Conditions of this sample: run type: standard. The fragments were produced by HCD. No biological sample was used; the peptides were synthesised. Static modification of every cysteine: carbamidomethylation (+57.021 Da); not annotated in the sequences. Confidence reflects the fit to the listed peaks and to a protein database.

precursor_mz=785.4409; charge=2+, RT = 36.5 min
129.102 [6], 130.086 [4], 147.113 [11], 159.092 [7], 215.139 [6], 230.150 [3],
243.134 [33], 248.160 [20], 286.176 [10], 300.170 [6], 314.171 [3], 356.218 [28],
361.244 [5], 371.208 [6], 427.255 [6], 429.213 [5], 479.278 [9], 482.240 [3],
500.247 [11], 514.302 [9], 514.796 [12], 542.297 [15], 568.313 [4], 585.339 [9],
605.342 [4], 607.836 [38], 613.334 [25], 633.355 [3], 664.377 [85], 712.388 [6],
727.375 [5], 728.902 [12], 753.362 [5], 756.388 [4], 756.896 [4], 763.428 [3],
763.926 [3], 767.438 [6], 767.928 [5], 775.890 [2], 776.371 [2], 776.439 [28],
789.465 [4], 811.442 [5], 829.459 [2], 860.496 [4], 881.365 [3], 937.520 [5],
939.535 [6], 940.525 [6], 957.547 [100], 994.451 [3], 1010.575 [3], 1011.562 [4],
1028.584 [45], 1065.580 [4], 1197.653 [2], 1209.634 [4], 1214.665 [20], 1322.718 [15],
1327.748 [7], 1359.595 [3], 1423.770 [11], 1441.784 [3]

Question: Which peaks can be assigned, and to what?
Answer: 147.113 y(1) | 248.160 y(2) | 361.244 y(3) | 633.355 y(6) | 789.465 y(7) | 860.496 y(8) | 957.547 y(9) | 479.278 y(9)++ | 1028.584 y(10) | 514.796 y(10)++ | 1214.665 y(11) | 607.836 y(11)++ | 1327.748 y(12) | 664.377 y(12)++ | 728.902 y(13)++ | 243.134 b(2) | 356.218 b(3) | 542.297 b(4) | 613.334 b(5) | 937.520 b(8) | 1065.580 b(9) | 1209.634 b(11) | 1322.718 b(12) | 1423.770 b(13) | 712.388 b(13)++ | 129.102 y(1)-H2O | 130.086 y(1)-NH3 | 230.150 y(2)-H2O | 939.535 y(9)-H2O | 940.525 y(9)-NH3 | 1010.575 y(10)-H2O | 1011.562 y(10)-NH3 | 215.139 a(2) | 514.302 a(4) | 585.339 a(5) | 776.439 precursor-H2O++ | 300.170 int LW | 371.208 int LWA | 429.213 int ELW | 500.247 int ELWA | 159.092 Imm-W

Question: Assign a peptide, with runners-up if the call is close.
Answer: LELWAPARQGSLTK [confident]

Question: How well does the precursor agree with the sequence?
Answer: m/z (calc) = 785.4410; error = -0.1 ppm.

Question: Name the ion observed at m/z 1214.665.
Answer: m/z 1214.665 represents y(11), namely the last 11 residues (WAPARQGSLTK), charge 1+.